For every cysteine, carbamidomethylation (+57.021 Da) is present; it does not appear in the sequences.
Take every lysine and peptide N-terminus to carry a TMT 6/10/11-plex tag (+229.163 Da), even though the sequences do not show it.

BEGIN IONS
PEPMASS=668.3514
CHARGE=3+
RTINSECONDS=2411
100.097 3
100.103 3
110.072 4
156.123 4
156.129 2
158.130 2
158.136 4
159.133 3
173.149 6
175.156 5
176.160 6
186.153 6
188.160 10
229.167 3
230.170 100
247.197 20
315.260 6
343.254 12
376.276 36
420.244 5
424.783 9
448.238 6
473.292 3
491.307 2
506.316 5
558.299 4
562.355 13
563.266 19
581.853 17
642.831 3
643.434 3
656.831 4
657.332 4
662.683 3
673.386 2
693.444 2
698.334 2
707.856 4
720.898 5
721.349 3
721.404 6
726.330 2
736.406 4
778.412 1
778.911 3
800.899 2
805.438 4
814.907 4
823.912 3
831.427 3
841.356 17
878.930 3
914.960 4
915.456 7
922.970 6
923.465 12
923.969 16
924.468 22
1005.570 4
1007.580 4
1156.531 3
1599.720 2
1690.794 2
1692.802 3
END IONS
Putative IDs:
1. W[Dioxidation]DYDKNEWK: 0.90
Modifications: dioxidation on W1
Explained intensity: 51%
Backbone bonds with an ion: 8 of 8
Organism: Mus musculus
Marked peaks: {"tag ion": 230.170, "y1": 376.276, "b2": 563.266, "b4": 841.356, "y5^2+": 581.853, "y2": 562.355, "b1": 448.238, "y7^2+ isotope": 721.404, "y7^2+": 720.898, "a1": 420.244, "b6^2+ isotope": 657.332, "y4": 805.438, "b6^2+": 656.831, "prec-NH3^3+": 662.683, "b7^2+": 721.349, "a3": 698.334, "y3-H2O": 673.386, "b3": 726.330, "y8^2+": 778.412}

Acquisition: The origin of the sample is Mus musculus. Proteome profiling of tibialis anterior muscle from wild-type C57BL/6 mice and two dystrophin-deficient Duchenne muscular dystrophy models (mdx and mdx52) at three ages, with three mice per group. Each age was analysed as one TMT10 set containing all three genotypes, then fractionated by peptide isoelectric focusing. Recorded for this sample: strain: C57BL/6 background; material: tibialis anterior muscle; health: mixed: healthy and Duchenne muscular dystrophy models; multiplexed genotypes: wild type, mdx, mdx52 (3 mice each); fraction: IEF fraction 58. Digested with trypsin. Instrument and fragmentation method: Q Exactive, HCD.